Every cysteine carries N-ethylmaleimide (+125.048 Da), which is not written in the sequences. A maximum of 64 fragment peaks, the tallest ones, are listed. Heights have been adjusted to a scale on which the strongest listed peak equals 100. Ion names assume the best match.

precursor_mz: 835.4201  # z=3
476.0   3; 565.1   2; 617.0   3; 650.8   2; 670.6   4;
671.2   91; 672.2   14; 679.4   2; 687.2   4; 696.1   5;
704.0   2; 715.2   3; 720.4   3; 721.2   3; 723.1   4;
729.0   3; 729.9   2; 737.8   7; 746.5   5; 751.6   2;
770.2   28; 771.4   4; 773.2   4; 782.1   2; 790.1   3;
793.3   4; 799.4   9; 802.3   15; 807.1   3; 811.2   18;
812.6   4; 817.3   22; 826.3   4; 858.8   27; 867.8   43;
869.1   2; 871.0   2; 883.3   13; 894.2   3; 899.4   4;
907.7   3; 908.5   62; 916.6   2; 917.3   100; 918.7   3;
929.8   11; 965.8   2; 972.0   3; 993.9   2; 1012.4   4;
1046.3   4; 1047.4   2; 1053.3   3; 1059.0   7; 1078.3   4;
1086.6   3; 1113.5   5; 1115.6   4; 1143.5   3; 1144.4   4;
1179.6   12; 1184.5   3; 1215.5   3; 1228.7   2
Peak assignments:
671.2 → y6
770.2 → y7 +V
883.3 → y8 +I
1012.4 → y9 +E
1113.5 → y10 +T
715.2 → b7
811.2 → b15++
867.8 → b16++ +I
917.3 → b17++ +V
1179.6 → b22++
799.4 → b8-NH3
802.3 → b15-H2O++
858.8 → b16-H2O++
908.5 → b17-H2O++
672.2 → y6 M+1
771.4 → y7 M+1
Peptide call: RGNTGDNTPAMLYTEIVPGEQIK (almost certain)
PTMs: none; Calculated mass: 2503.2377 Da; Mass error: +0.3 ppm; Matched intensity: 71%; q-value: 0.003; Neutral mass: 2503.238 Da; Order not shown by the fragments: R1-N7, T8-Y13, P18-I22

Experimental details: Proteolytic enzyme: trypsin. Precursors were fragmented using CID; instrument: Orbitrap Fusion Lumos. The fragment scans are low resolution (about ±0.5 m/z).